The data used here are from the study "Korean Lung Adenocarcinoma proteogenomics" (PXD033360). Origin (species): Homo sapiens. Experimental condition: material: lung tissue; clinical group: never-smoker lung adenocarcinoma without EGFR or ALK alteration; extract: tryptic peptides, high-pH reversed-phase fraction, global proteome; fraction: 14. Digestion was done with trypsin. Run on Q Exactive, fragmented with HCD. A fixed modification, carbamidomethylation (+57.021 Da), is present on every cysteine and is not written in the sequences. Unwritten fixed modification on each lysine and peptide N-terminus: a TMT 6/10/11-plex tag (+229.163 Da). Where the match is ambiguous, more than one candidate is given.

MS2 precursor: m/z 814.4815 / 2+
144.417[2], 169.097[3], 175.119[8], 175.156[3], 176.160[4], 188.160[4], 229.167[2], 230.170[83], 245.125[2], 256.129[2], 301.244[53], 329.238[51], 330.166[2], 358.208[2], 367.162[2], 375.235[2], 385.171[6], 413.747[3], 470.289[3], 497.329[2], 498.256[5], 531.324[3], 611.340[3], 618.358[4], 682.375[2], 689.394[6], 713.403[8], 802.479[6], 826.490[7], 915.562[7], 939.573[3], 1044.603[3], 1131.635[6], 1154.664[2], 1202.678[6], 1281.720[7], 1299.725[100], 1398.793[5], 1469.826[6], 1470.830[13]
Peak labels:
| m/z | ion |
|---|---|
| 1299.725 | y13 |
| 230.170 | intact tag |
| 301.244 | a1 |
| 329.238 | b1 |
| 175.119 | y1 |
| 713.403 | b5 |
| 915.562 | y9 |
| 1281.720 | y13-18 |
| 826.490 | b6 |
| 1202.678 | y12 |
| 689.394 | y7 |
| 1131.635 | y11 |
| 385.171 | int(PASE) |
| 802.479 | y8 |
| 498.256 | int(PASEL) |
| 618.358 | y6 |
| 531.324 | y5 |
| 1044.603 | y10 |
| 939.573 | b7 |
| 169.097 | int(PA) |
| 611.340 | int(PASELL) |
| 358.208 | y3-17 |
| 245.125 | y2-17 |
| 375.235 | y3 |
| 1154.664 | b10 |
| 497.329 | b3 |
| 256.129 | int(PAS) |
| 330.166 | int(SEL) |
Peptide: VPASELLASGVLSR [very high, 99%]
Error: -1.4 ppm
Explained intensity: 89%
Cleavages seen: 12 of 13
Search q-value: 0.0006
Taxon: Homo sapiens
Measured neutral mass: 1626.948 Da